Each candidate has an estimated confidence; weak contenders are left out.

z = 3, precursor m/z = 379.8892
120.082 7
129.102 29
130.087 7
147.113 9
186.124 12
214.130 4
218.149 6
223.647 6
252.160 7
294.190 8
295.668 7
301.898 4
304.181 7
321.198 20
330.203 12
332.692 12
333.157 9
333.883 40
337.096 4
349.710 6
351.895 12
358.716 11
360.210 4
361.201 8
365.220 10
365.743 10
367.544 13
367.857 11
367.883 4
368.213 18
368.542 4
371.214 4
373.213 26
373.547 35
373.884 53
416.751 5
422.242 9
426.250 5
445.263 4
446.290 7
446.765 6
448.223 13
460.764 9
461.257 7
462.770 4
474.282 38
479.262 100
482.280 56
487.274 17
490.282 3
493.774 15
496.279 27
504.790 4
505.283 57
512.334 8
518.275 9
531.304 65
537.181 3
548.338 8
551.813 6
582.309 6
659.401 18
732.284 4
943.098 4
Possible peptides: {"GRFLGKGGFAK": "very high"}
Chemical formula: C53H84N16O12 | Calculated monoisotopic mass: 1136.6455 Da | Precursor error: +0.3 ppm | Bond coverage: 9 of 10 | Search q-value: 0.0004 | Species: Homo sapiens | Measured neutral mass: 1136.646 Da
Peak annotations:
- 479.262: y5
- 531.304: b5
- 373.884: precursor-H2O+++
- 474.282: b4
- 129.102: y1-H2O
- 496.279: b10++
- 321.198: b6-H2O++
- 659.401: b6
- 487.274: b10-H2O++
- 186.124: internal GK
- 330.203: b6++
- 332.692: y7++
- 358.716: b7++
- 365.220: y3
- 422.242: y4
- 147.113: y1
- 460.764: b9++
- 333.157: internal GGFA
- 361.201: b3
- 130.087: y1-NH3
- 120.082: immonium F
- 295.668: y6-NH3++
- 304.181: y6++
- 446.290: a4
- 218.149: y2
- 349.710: b7-H2O++
- 462.770: y9++
- 214.130: b2

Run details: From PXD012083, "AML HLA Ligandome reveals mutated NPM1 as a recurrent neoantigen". The material is from Homo sapiens. Recorded for this sample: material: peripheral blood mononuclear cells; clinical group: acute myeloid leukemia; extract: HLA-bound peptides (immunoprecipitation). Enzyme: none (no digestion step). Precursors were fragmented using CID.